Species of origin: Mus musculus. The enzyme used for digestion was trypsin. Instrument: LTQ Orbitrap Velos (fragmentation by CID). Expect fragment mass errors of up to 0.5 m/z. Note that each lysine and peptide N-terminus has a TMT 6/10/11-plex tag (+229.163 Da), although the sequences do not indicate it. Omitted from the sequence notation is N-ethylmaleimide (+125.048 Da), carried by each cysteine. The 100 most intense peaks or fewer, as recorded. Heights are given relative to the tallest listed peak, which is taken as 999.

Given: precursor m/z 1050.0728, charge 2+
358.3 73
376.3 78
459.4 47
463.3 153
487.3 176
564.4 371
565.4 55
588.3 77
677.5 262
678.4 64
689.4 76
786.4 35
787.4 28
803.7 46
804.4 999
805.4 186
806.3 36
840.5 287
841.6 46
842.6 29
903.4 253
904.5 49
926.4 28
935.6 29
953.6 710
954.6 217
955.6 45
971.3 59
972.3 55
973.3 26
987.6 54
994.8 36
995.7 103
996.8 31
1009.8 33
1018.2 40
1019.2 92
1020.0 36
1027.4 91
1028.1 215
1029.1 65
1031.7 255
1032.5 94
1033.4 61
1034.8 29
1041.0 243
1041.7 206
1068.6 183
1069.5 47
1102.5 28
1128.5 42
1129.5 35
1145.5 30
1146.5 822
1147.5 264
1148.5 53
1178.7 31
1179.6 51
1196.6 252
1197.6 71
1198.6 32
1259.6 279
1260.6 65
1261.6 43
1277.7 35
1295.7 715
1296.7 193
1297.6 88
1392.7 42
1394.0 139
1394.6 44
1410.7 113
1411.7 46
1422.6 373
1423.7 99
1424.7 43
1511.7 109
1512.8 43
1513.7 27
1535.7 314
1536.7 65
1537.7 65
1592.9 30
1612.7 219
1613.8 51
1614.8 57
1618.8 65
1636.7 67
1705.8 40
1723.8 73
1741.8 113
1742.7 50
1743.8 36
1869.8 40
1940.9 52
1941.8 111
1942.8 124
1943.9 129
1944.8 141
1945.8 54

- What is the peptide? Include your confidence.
  QETTDVQDLYITSK
Match probability: 0.99
Other possibilities: none

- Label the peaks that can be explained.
  y1 (376.3); a2 (459.4); y2 (463.3); b2 (487.3); y3 (564.4); y3 13C (565.4); b3 (588.3); y4 (677.5); y4 13C (678.4); b4 (689.4); b5-H2O (786.4); b5 (804.4); b5 13C (805.4); y5 (840.5); y5 13C (841.6); b6 (903.4); b6 13C (904.5); y6-H2O (935.6); y6 (953.6); y6 13C (954.6); b7 (1031.7); b7 13C (1032.5); parent-H2O 2+ (1041.0); y7 (1068.6); y7 13C (1069.5); b8-H2O (1128.5); b8 (1146.5); b8 13C (1147.5); y8-H2O (1178.7); y8-NH3 (1179.6); y8 (1196.6); y8 13C (1197.6); b9 (1259.6); b9 13C (1260.6); y9-H2O (1277.7); y9 (1295.7); y9 13C (1296.7); y10-H2O (1392.7); a10 (1394.6); y10 (1410.7); y10 13C (1411.7); b10 (1422.6); b10 13C (1423.7); y11 (1511.7); y11 13C (1512.8); b11 (1535.7); b11 13C (1536.7); y12 (1612.7); y12 13C (1613.8); b12-H2O (1618.8); b12 (1636.7); b13-H2O (1705.8); b13 (1723.8); y13 (1741.8); y13 13C (1742.7)

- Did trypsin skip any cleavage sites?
  None present.